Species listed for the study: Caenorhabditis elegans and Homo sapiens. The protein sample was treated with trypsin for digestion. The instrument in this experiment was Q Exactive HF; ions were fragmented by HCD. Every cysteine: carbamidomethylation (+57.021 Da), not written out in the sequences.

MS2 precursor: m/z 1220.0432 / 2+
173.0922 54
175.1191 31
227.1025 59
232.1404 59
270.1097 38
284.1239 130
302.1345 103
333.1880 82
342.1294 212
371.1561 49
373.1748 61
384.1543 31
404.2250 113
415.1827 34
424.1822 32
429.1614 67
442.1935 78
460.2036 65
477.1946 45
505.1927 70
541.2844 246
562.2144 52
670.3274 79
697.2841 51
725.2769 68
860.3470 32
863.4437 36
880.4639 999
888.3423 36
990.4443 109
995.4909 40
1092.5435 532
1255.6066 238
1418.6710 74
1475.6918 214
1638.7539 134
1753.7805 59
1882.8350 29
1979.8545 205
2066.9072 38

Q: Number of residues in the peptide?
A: 22 residues long.

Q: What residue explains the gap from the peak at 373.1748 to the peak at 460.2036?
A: The spacing of 87.0288 matches serine (S), whose residue mass is 87.0320.

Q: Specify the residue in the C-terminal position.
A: R, that is, arginine.

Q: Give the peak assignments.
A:
b2: 173.09
y1: 175.12
internal PE: 227.10
y2: 232.14
b3-H2O: 284.12
b3: 302.13
y3: 333.19
internal PED: 342.13
b4: 373.17
internal YGY: 384.15
y4: 404.23
internal SPED: 429.16
b5-H2O: 442.19
b5: 460.20
internal PEDY: 505.19
y5: 541.28
internal PEDYG: 562.21
y6: 670.33
internal PEDYGY: 725.28
y8-NH3: 863.44
y8: 880.46
y17^2+: 990.44
y9: 995.49
y10: 1092.54
y11: 1255.61
y12: 1418.67
y13: 1475.69
y14: 1638.75
y15: 1753.78
y16: 1882.84
y18: 2066.91

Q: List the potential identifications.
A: ATEASPEDYGYYPDPLEHATGR
P(correct): 99%

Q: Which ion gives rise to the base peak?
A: Identity of m/z 880.4639: y8 - the last 8 residues (PLEHATGR), charge 1+.

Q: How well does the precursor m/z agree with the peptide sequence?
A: Calculation gives m/z 1220.0404, hence an error of +2.3 ppm.